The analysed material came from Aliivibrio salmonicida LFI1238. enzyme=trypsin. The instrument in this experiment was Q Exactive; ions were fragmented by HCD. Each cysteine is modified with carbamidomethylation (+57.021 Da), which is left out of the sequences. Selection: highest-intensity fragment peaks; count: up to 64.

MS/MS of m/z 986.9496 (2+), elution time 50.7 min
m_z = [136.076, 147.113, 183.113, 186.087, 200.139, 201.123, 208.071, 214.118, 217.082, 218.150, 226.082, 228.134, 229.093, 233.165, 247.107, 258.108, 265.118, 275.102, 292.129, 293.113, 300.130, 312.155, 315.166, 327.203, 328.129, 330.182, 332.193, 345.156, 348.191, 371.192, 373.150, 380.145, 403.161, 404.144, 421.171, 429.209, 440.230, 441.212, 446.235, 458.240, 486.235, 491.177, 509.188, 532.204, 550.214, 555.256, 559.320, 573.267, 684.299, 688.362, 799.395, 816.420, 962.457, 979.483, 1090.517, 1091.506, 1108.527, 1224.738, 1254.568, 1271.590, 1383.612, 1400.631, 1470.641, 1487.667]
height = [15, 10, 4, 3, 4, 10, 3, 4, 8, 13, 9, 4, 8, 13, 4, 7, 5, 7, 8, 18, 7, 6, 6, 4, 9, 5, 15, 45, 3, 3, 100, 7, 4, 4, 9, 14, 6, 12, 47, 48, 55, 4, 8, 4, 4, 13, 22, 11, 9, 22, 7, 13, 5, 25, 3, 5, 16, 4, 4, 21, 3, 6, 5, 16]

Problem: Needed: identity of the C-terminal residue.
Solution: It is lysine (K).

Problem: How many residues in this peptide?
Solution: Residue count: 16.

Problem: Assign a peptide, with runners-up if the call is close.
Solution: (pyro)-QNFISEYEYQEINNAK - 99%

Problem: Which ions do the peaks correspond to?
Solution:
immonium Y	136.08
y1	147.11
internal-NA	186.09
y2-H2O	200.14
y2-NH3	201.12
b2-H2O	208.07
internal-SE	217.08
y2	218.15
b2	226.08
internal-IN	228.13
internal-NN	229.09
internal-QE	258.11
internal-EY-CO	265.12
internal-EY-H2O	275.10
internal-YQ	292.13
internal-EY	293.11
internal-NNA	300.13
y3-NH3	315.17
internal-FIS-H2O	330.18
y3	332.19
a3	345.16
internal-FIS	348.19
internal-QEI	371.19
b3	373.15
internal-SEY	380.15
internal-EYQ-H2O	403.16
internal-EYQ	421.17
y4-NH3	429.21
y4	446.24
a4	458.24
b4	486.24
internal-SEYE	509.19
internal-EYQE	550.21
b5-H2O	555.26
y5	559.32
b5	573.27
b6-H2O	684.30
y6	688.36
y7-NH3	799.40
y7	816.42
y8-NH3	962.46
y8	979.48
y9-H2O	1090.52
y9-NH3	1091.51
y9	1108.53
y10-NH3	1254.57
y10	1271.59
y11-NH3	1383.61
y11	1400.63
y12-NH3	1470.64
y12	1487.67